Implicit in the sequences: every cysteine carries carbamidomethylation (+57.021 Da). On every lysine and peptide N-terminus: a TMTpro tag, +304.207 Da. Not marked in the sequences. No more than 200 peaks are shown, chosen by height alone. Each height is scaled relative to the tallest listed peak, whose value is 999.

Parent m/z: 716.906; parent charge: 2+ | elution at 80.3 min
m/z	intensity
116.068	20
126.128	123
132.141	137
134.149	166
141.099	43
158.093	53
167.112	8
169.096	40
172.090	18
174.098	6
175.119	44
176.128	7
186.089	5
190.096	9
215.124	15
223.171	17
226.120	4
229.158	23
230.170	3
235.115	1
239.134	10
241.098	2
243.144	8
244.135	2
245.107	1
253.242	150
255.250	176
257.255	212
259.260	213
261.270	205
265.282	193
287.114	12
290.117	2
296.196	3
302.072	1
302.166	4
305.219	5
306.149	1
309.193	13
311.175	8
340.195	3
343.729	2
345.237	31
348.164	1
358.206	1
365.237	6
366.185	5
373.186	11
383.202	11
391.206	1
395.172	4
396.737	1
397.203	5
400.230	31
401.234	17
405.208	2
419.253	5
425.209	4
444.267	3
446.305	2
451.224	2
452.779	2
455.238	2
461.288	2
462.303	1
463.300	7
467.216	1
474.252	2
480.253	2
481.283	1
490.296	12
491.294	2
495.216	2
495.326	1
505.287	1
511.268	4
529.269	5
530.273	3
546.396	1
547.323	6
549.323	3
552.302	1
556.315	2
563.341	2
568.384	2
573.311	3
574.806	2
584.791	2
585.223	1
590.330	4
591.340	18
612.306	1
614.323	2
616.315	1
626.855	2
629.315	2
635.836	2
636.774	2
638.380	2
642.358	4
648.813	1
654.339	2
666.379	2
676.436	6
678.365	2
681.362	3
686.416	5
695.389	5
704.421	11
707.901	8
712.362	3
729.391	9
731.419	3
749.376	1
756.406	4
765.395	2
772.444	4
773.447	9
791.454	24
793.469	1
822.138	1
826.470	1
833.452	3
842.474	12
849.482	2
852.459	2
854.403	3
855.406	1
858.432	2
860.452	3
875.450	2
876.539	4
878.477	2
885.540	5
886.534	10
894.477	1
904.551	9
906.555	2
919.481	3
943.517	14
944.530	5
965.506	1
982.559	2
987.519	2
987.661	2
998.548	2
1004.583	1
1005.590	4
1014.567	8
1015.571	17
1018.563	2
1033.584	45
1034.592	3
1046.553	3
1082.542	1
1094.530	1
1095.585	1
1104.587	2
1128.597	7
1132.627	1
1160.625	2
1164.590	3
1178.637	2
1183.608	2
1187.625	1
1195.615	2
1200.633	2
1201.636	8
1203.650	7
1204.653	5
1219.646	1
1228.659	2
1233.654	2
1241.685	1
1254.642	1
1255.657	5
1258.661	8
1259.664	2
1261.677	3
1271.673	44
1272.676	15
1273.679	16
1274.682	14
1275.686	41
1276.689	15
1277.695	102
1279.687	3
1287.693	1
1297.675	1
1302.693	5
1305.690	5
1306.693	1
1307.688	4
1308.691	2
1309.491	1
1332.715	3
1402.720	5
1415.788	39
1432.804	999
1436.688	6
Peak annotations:
- 175.119: y1 +R
- 400.230: y4 +PAG
- 529.269: y5 +E
- 642.358: y6 +L
- 729.391: y7 +S
- 842.474: y8 +L
- 943.517: y9 +T
- 1014.567: y10 +A
- 419.253: b1 +N
- 490.296: b2 +A
- 591.340: b3 +T
- 704.421: b4 +L
- 791.454: b5 +S
- 904.551: b6 +L
- 1033.584: b7 +E
- 158.093: y1-NH3
- 383.202: y4-NH3
- 511.268: y5-H2O
- 712.362: y7-NH3
- 686.416: b4-H2O
- 773.447: b5-H2O
- 886.534: b6-H2O
- 1015.571: b7-H2O
- 1241.685: b10-NH3
- 462.303: a2
- 563.341: a3
- 1005.590: a7
- 707.901: precursor-H2O++
- 1432.804: precursor
- 126.128: tag reporter
- 132.141: tag reporter
- 134.149: tag reporter
- 401.234: y4 isotope
- 530.273: y5 isotope
- 1034.592: b7 isotope
Sequence: NATLSLEPAGR
Est. probability: 90%
Competing matches: -
Mods: only the fixed ones; Formula: C55[13C]7H106N16[15N]2O20; Matched intensity: 47%; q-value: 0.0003; Neutral mass: 1431.797 Da; Specificity: one end was not made by the enzyme; Stretches of unproven order: P8-G10

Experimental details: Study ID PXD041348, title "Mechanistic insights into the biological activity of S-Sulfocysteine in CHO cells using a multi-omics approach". This one is from Cricetulus griseus. Sample details: run type: fraction series; strain: CHO-K1 GS; material: cells; extract: tryptic peptides, high pH reversed-phase fraction; fraction: fraction 2. Peptides were generated by digestion with trypsin. Instrument | timsTOF Pro.